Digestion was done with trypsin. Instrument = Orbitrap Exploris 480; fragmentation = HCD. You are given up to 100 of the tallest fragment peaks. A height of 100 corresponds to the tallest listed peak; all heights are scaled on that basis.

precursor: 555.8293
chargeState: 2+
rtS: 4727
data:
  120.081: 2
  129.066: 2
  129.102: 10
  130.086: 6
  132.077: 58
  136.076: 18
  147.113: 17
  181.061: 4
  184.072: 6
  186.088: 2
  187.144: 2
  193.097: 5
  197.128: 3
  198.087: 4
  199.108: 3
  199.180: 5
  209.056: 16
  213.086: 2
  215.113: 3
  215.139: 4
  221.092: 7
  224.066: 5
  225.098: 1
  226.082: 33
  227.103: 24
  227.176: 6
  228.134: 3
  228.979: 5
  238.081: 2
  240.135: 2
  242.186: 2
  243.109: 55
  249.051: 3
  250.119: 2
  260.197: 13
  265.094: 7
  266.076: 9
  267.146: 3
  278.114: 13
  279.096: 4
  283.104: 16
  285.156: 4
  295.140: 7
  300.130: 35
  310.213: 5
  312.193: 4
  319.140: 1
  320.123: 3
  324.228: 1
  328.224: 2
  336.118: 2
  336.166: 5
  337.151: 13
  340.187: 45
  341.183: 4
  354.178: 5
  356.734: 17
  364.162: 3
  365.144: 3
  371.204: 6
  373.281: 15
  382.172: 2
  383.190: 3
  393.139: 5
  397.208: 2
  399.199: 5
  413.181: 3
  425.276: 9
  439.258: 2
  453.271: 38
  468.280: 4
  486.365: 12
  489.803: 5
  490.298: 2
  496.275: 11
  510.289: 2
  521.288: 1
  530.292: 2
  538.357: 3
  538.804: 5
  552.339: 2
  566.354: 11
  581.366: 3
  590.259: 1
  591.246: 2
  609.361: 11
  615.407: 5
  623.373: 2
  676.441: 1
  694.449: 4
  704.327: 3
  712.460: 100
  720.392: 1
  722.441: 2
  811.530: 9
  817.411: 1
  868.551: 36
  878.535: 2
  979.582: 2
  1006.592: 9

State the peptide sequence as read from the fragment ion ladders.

For precursor m/z 555.8293 and charge 2+: neutral mass 1109.644 Da.

y series from the C-terminal end, starting value H2O + H+ (19.018):
y1 147.113: +128.095 = K
y2 260.197: +113.084 = L/I
y3 373.281: +113.084 = L/I
y4 486.365: +113.084 = L/I
y5 615.407: +129.042 = E
y6 712.460: +97.053 = P
y7 811.530: +99.070 = V
y8 868.551: +57.021 = G
Remaining mass between the last y ion and MH+: 242.10 = a gap that may be N + Q (this step gives no order)

b series (read from the N-terminus; start 1.007, a proton):
b2 243.109: +242.102 = a gap that may be N + Q (this step gives no order)
b3 300.130: +57.021 = G
b4 399.199: +99.069 = V

Reading, N- to C-terminus: [242.102]GVPELLLK (unresolved stretches are given as masses). Any L could be I.

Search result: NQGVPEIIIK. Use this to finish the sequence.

- NQ: calculated 242.102, observed 242.102
The whole peptide comes to 1109.644 Da, against 1109.644 measured.

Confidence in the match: confident, 99%
Peak identities: 147.113 (y1+), 260.197 (y2+), 373.281 (y3+), 486.365 (y4+), 615.407 (y5+), 712.460 (y6+), 356.734 (y6++), 811.530 (y7+), 868.551 (y8+), 243.109 (b2+), 300.130 (b3+), 399.199 (b4+), 129.102 (y1-H2O+), 130.086 (y1-NH3+), 242.186 (y2-H2O+), 694.449 (y6-H2O+), 979.582 (y9-NH3+), 489.803 (y9-H2O++), 490.298 (y9-NH3++), 225.098 (b2-H2O+), 226.082 (b2-NH3+), 283.104 (b3-NH3+), 382.172 (b4-NH3+), 215.113 (a2+), 371.204 (a4+), 186.088 (QG internal), 197.128 (VP internal), 199.108 (PE-CO internal), 199.180 (II-CO internal), 227.103 (PE internal), 227.176 (II internal), 285.156 (QGV internal), 340.187 (PEI internal), 383.190 (GVPE internal), 439.258 (VPEI internal), 453.271 (PEII internal), 566.354 (PEIII internal)